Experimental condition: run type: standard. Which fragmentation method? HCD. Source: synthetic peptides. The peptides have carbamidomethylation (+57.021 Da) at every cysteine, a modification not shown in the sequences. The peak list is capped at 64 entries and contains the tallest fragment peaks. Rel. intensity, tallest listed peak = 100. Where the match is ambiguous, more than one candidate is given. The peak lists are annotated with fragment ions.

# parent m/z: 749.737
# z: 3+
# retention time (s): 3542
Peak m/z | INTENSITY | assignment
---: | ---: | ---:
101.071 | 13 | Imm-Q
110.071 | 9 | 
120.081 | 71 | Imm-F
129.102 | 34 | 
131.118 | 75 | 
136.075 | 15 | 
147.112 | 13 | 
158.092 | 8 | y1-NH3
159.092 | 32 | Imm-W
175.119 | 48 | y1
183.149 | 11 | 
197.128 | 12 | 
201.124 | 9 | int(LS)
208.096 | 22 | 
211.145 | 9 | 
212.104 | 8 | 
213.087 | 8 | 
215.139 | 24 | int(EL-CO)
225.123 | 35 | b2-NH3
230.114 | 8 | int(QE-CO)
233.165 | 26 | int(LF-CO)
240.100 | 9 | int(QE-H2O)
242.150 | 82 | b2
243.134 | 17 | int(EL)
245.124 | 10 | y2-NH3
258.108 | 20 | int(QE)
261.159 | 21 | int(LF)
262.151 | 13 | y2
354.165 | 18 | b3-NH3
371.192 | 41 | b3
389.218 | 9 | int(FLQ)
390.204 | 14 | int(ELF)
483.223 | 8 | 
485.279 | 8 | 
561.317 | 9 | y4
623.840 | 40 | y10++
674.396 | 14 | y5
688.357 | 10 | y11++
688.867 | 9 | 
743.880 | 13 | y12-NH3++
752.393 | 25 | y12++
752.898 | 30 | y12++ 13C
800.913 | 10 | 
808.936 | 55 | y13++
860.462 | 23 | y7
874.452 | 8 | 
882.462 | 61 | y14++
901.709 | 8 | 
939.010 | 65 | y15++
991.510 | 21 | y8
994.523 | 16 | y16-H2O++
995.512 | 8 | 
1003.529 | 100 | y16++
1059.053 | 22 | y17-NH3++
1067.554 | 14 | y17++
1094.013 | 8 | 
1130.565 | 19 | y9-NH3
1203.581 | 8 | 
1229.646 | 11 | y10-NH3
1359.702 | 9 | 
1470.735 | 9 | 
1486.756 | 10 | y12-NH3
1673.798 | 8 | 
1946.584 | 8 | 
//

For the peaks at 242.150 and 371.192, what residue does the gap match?
Between the peaks lies a gap of 129.042, matching glutamate (E), for which the residue mass is 129.043.

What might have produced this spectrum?
1. LQELFLQEVRMGELWLSR (confidence 99%)

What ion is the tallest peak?
The ion y16++ gives the peak at m/z 1003.529; it corresponds to the last 16 residues (ELFLQEVRMGELWLSR), charge 2+.

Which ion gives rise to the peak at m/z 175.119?
m/z 175.119 = y1; the last residue (R), charge 1+.

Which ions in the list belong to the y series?
y1, y2, y4, y5, y7, y8, y10, y11, y12, y13, y14, y15, y16 and y17.

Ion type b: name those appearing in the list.
b2 and b3.